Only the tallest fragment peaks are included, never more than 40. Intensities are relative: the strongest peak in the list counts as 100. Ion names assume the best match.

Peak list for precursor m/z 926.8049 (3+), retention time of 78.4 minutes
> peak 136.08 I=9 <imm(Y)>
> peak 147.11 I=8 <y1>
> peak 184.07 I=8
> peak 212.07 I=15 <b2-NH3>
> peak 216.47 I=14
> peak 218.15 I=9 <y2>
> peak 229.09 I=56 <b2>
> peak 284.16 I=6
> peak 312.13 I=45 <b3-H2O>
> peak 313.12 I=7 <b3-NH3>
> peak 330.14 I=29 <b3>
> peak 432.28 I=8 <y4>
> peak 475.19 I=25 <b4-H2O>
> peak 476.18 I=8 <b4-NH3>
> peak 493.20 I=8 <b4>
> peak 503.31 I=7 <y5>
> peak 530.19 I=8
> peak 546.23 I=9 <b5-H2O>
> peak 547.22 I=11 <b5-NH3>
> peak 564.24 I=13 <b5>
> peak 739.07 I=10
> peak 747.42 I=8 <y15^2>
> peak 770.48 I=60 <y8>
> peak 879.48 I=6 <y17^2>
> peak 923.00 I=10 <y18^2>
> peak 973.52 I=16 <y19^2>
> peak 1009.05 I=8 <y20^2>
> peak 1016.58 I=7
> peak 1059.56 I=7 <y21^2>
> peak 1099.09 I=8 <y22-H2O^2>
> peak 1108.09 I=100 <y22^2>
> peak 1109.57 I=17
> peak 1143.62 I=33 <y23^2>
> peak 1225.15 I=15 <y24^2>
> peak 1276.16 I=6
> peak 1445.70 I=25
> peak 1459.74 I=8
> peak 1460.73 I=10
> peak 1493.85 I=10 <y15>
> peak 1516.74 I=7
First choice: NNTYAPTATSYTPNLARGDPGLATIAK
How sure: confident
Not ruled out: none found
Modified residues: none | Mass error: -2.0 ppm | Protein match: Gamma-aminobutyric acid receptor subunit alpha-1 (Gabra1, P62812) | Taxon: Mus musculus | Order not shown by the fragments: Y11-T12, P13-D19, P20-L22, T24-I25

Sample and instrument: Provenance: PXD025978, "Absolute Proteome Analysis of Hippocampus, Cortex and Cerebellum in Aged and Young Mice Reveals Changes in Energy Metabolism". Organism(s): Mus musculus. Sample conditions: strain: C57BL/10J; extract: SDS lysate, MED FASP LysC and trypsin digest. Protease for the digest: trypsin. How were the spectra acquired? On Q Exactive HF, using HCD.